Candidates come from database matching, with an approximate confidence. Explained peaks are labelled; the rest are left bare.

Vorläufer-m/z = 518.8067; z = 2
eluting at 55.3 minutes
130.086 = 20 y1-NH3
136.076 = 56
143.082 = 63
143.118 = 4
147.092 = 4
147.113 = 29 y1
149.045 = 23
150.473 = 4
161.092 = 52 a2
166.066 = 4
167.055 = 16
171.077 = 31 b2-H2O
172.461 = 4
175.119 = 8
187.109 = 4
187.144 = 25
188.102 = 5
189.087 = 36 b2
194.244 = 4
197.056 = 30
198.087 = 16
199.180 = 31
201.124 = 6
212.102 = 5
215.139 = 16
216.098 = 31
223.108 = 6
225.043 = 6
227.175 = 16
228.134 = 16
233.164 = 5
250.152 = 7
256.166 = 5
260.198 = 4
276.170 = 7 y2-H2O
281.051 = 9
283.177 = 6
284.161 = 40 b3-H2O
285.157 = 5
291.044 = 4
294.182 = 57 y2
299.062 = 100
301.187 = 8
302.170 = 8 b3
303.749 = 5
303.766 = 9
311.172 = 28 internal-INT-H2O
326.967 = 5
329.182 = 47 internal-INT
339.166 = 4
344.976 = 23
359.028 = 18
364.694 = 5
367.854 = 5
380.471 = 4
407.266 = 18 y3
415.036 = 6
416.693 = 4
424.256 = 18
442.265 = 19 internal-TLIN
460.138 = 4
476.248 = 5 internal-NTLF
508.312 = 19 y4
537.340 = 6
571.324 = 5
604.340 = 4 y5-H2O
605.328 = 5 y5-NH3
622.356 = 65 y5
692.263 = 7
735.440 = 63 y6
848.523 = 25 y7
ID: STLINTLFK (confidence 99%)
Elemental formula: C48H81N11O14
Calculated mass: 1035.5964 Da
Matched intensity: 46%
Backbone bonds with an ion: 7 of 8
Organism: Equus caballus
Neutral mass: 1035.599 Da

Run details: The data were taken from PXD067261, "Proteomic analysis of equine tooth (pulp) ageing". Sampled organism(s): Equus caballus. The sample: material: dental pulp of cheek tooth; extract: guanidine hydrochloride extract. Digestion: trypsin. Measured on Q Exactive HF.